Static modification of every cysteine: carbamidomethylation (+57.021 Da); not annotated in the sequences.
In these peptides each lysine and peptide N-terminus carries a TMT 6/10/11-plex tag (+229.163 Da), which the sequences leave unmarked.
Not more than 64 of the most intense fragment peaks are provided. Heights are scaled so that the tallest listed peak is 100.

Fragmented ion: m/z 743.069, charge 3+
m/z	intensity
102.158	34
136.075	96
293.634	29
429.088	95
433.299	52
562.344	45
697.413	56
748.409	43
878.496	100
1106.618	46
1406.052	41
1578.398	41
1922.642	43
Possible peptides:
* VGEVTYVELLM[Oxidation]DAEGK, 90%
PTMs: oxidation on M11
Chemical formula: C93[13C]8H165N19[15N]2O32S
Share of listed intensity explained: 54%
From protein: Heterogeneous nuclear ribonucleoprotein M (Hnrnpm, Q62826)
Precursor neutral mass: 2226.185 Da
Residues the ladder does not order: V1-Y6, V7-M11, D12-A13, G15-K16
Matched peaks: 433.299 -> y2; 562.344 -> y3; 748.409 -> y5; 878.496 -> b6; 697.413 -> b5-H2O; 136.075 -> imm Y

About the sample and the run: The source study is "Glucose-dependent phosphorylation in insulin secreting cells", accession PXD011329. Taxonomy: Rattus norvegicus. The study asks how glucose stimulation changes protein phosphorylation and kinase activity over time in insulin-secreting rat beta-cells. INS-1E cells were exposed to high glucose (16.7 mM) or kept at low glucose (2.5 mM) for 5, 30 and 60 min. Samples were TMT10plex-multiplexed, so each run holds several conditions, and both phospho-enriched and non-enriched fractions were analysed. Digestion was done with trypsin. The measurements were made on LTQ Orbitrap Elite.